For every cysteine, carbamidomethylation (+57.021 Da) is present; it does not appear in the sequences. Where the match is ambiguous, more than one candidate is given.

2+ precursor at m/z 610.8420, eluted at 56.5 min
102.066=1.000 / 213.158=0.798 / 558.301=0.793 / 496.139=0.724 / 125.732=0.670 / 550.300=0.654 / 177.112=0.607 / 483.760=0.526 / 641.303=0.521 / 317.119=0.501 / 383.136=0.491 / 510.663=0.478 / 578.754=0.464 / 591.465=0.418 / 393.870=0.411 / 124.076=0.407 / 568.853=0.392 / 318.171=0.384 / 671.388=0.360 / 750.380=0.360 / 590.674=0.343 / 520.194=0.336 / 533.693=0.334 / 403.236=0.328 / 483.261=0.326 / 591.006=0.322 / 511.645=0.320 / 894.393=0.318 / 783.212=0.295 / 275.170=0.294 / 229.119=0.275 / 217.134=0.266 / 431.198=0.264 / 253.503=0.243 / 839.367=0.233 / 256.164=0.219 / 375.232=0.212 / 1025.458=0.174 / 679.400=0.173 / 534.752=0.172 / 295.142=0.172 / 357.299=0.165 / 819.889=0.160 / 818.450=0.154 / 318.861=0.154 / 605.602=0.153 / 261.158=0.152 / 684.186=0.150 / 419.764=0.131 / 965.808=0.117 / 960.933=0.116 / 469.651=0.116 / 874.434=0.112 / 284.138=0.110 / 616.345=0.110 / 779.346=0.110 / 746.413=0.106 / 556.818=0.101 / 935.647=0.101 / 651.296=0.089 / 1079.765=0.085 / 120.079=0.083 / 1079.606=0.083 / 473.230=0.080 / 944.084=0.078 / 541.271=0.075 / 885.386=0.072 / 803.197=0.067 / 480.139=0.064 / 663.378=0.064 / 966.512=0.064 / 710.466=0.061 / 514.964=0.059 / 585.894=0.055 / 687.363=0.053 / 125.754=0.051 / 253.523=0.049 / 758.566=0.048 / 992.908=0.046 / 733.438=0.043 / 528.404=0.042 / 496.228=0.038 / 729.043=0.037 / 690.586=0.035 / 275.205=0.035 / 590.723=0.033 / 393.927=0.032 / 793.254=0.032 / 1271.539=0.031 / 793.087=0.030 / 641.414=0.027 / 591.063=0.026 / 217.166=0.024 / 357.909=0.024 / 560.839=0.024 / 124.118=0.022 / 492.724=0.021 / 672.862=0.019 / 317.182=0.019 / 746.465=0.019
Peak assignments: y2 at 275.170 | y4 at 558.301 | y5 at 671.388 | y6 at 818.450 | y7 2+ at 483.261 | b2 at 256.164 | b3 at 403.236 | b4 at 550.300 | b5 at 663.378 | y4-NH3 at 541.271 | a3 at 375.232 | F immonium at 120.079
Proposed sequence: (+43.01)-VIFFLPWQK (good, 90%)
Modifications: carbamylation on the N-terminus | Formula: C63H89N13O12 | Calculated mass: 1219.6754 Da | Intensity explained: 17% | Bonds covered: 5 of 8 | Source protein: Glycerol-3-phosphate dehydrogenase, mitochondrial (GPD2, P43304) | Taxon: Homo sapiens | Order taken from the database: V1-I2, P6-W7, Q8-K9

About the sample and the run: The sample comes from Homo sapiens. Conditions of this sample: strain: HepaRG; material: differentiated HepaRG cells. Proteins were digested with trypsin. The peptides were measured on 6550 iFunnel Q-TOF LC/MS.